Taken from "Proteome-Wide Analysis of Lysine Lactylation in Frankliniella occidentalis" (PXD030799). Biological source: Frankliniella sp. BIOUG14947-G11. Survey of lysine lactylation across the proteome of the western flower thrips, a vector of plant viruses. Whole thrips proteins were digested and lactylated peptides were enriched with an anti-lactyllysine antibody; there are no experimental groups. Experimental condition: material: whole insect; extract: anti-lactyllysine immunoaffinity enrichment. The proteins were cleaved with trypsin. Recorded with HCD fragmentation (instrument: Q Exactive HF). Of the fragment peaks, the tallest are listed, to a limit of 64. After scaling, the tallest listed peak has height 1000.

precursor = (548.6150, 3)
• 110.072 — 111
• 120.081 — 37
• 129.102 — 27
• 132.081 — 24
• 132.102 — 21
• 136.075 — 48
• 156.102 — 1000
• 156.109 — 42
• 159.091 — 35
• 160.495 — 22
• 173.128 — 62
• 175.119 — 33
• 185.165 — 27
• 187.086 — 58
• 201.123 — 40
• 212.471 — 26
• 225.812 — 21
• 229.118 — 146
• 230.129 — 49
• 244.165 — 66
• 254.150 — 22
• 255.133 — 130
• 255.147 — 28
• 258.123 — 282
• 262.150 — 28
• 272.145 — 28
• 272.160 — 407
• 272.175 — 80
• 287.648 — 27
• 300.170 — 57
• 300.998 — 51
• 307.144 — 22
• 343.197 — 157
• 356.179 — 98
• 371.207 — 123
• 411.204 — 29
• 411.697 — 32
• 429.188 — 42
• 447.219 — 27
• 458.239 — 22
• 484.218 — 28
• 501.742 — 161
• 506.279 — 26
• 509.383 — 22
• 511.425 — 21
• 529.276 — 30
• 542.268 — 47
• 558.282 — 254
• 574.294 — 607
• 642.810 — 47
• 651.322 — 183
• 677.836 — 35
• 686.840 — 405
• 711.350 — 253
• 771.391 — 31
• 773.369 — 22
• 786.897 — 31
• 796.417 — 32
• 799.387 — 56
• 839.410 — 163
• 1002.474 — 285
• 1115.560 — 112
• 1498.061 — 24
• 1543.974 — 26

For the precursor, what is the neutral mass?
Subtract 1.00728 from the m/z and multiply the result by 3: 1642.823 Da.

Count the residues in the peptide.
The peptide is 13 residues long.

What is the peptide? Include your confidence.
AK[Lactyl]AWLYQHPQSSR
Conf.: 90%

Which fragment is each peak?
175.119: y1
262.150: y2
574.294: y5
287.648: y5²⁺
711.350: y6
356.179: y6²⁺
839.410: y7
1002.474: y8
501.742: y8²⁺
1115.560: y9
558.282: y9²⁺
651.322: y10²⁺
686.840: y11²⁺
786.897: y12²⁺
272.160: b2
343.197: b3
529.276: b4
411.204: y7-H2O²⁺
411.697: y7-NH3²⁺
642.810: y10-NH3²⁺
677.836: y11-H2O²⁺
254.150: b2-H2O
255.133: b2-NH3
458.239: b7-H2O²⁺
244.165: a2
230.129: int(AW-CO)
258.123: int(AW)
272.175: int(WL-CO)
300.170: int(WL)
371.207: int(AWL)
429.188: int(YQH)
542.268: int(LYQH)
110.072: Imm-H
136.075: Imm-Y
159.091: Imm-W